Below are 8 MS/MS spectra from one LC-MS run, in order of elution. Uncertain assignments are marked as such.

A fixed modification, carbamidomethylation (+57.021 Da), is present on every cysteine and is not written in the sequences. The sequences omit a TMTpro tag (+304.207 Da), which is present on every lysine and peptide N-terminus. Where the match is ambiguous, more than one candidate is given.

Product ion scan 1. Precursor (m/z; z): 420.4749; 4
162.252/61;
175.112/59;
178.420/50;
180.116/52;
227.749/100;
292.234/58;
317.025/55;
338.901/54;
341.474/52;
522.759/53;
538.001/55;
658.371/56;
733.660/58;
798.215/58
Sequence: unassigned
Observed mass: 1677.870 Da

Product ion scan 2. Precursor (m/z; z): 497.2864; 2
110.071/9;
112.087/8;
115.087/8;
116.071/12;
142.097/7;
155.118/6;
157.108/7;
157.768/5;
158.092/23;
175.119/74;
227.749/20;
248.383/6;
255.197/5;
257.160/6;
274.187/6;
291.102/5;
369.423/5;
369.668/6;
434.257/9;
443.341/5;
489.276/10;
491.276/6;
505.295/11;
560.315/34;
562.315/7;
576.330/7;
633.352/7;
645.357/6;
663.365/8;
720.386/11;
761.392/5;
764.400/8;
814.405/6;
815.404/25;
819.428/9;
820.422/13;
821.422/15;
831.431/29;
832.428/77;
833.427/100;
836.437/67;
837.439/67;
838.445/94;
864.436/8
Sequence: EAAGSVR - 85%
Calculated mass: 992.5575 Da
Organism: Homo sapiens
Observed mass: 992.558 Da
Explained peaks:
- Imm-R-NH3, 112.087
- y1-H2O+, 157.108
- y1-NH3+, 158.092
- y1+, 175.119
- y2-NH3+, 257.160
- y2+, 274.187
- b1+, 434.257
- y5+, 489.276
- b2+, 505.295
- y6+, 560.315
- b3+, 576.330
- b4+, 633.352
- b5+, 720.386

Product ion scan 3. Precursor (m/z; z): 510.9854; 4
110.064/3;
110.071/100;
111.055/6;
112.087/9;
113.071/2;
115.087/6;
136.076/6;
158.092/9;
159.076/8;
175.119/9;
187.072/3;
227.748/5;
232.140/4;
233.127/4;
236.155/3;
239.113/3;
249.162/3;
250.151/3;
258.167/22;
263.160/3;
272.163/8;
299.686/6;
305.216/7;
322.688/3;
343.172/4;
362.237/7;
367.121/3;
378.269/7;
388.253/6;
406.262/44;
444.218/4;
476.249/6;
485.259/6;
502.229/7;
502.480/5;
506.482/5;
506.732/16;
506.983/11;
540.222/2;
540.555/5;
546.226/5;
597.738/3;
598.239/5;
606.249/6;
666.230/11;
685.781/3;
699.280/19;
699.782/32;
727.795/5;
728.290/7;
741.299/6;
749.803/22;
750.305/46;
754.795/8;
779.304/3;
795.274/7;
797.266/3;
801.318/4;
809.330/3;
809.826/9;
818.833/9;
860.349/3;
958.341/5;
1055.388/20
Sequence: THTGERPYACGDCGR - 70%
Observed mass: 2039.912 Da
Explained peaks:
- Imm-H, 110.071
- Imm-R-NH3, 112.087
- Imm-Y, 136.076
- y1-NH3+, 158.092
- internal-TG, 159.076
- y1+, 175.119
- internal-GE, 187.072
- y2+, 232.140
- internal-HT, 239.113
- b2-H2O++, 263.160
- b2++, 272.163
- b3++, 322.688
- a1+, 378.269
- b1+, 406.262
- internal-TGER, 444.218
- b6-NH3++, 485.259
- parent-H2O++++, 506.482
- parent-NH3++++, 506.732
- parent-NH3++++ isotope, 506.983
- y10-NH3++, 597.738
- y10++, 606.249
- y12++, 699.280
- y12++ isotope, 699.782
- y13-NH3++, 741.299
- y13++, 749.803
- y7+, 795.274
- y14-H2O++, 809.330
- y14-NH3++, 809.826
- y8+, 958.341
- y9+, 1055.388

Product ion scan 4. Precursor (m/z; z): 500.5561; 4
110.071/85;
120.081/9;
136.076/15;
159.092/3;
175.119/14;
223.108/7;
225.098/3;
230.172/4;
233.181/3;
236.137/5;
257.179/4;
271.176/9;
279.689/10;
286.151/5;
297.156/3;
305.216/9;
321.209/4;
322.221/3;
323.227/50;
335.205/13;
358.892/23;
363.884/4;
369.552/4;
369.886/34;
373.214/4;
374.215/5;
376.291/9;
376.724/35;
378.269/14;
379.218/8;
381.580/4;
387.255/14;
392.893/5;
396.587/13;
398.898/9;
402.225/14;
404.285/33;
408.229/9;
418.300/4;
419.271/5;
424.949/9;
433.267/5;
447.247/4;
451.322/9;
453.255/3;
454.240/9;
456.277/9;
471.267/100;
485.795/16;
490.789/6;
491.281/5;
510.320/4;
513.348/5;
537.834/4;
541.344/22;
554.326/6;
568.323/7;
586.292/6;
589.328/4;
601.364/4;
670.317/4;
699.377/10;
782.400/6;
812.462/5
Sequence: unidentified
Observed mass: 1998.195 Da

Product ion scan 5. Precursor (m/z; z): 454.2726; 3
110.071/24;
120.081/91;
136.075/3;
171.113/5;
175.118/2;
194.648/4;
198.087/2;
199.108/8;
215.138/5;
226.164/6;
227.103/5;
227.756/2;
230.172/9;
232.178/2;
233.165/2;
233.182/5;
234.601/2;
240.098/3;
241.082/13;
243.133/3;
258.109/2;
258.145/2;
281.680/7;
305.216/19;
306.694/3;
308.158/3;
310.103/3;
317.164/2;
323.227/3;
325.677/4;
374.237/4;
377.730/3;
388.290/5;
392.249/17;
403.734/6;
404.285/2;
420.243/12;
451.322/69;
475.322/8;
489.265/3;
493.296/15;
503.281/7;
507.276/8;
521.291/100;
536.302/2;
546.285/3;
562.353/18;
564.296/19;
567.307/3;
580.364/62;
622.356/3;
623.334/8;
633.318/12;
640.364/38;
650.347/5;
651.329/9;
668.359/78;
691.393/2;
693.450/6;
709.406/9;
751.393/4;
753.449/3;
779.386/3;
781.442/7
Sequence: no peptide assigned
Observed mass: 1359.796 Da

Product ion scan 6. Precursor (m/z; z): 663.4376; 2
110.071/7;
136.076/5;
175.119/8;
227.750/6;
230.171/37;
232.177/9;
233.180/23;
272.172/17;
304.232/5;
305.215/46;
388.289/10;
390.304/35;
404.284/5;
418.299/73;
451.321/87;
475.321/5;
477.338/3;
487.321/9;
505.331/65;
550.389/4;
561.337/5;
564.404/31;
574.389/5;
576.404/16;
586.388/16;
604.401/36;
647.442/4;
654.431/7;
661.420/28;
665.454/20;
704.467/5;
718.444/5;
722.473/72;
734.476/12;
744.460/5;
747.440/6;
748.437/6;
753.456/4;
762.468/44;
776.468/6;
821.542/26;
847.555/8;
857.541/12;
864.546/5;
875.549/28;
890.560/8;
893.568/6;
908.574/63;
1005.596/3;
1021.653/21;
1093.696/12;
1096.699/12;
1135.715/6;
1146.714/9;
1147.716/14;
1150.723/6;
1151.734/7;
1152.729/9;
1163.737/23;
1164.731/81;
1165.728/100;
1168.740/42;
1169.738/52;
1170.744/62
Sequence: LSVGTLK - 90%
Calculated mass: 1324.8575 Da
Organism: Homo sapiens
Observed mass: 1324.861 Da
Explained peaks:
- cleaved tag, 305.215
- a1+, 390.304
- b1+, 418.299
- y1+, 451.321
- a2+, 477.338
- b2-H2O+, 487.321
- b2+, 505.331
- y2+, 564.404
- a3+, 576.404
- b3-H2O+, 586.388
- b3+, 604.401
- y3-H2O+, 647.442
- parent-H2O++, 654.431
- b4+, 661.420
- y3+, 665.454
- y4-H2O+, 704.467
- y4+, 722.473
- a5+, 734.476
- b5-H2O+, 744.460
- b5+, 762.468
- y5+, 821.542
- a6+, 847.555
- b6-H2O+, 857.541
- b6+, 875.549
- y6-H2O+, 890.560
- y6+, 908.574

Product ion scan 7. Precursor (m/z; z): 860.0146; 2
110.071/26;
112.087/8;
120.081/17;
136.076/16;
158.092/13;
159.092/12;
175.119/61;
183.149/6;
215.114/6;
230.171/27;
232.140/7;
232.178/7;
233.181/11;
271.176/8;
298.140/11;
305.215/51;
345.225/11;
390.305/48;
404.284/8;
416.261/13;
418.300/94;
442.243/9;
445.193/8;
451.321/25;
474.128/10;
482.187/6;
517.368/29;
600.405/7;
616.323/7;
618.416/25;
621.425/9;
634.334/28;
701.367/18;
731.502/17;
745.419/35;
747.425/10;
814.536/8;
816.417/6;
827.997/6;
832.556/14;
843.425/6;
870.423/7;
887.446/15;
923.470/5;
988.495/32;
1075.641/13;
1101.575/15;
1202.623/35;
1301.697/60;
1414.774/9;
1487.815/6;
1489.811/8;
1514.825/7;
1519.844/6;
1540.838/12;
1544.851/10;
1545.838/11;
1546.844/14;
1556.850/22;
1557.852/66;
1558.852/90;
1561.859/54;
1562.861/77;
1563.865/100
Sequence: unassigned
Observed mass: 1718.015 Da

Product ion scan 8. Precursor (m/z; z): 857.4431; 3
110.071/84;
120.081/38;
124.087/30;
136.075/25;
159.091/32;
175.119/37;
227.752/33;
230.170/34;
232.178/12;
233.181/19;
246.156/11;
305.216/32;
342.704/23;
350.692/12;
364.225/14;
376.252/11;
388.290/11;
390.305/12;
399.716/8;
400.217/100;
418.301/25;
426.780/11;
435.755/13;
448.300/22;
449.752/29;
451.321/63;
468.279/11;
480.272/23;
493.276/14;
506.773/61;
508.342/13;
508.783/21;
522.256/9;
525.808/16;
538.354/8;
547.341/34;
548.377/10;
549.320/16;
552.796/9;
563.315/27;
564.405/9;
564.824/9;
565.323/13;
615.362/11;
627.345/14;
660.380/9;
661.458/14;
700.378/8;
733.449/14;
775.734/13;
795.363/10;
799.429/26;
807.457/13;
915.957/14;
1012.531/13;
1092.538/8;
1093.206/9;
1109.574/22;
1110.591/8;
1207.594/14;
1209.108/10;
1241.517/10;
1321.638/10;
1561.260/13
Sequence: not identified
Observed mass: 2569.307 Da

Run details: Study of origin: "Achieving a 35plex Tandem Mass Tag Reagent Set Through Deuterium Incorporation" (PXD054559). Biological source: Homo sapiens. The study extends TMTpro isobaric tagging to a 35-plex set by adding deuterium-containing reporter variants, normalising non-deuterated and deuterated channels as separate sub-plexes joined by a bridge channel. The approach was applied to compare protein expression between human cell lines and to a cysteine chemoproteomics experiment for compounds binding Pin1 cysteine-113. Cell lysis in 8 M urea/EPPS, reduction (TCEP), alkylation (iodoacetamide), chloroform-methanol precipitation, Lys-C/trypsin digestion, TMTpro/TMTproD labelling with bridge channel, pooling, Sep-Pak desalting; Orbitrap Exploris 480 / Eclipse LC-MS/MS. Recorded for this sample: material: cells. Enzyme used for proteolysis: trypsin. How were the ions fragmented? By HCD.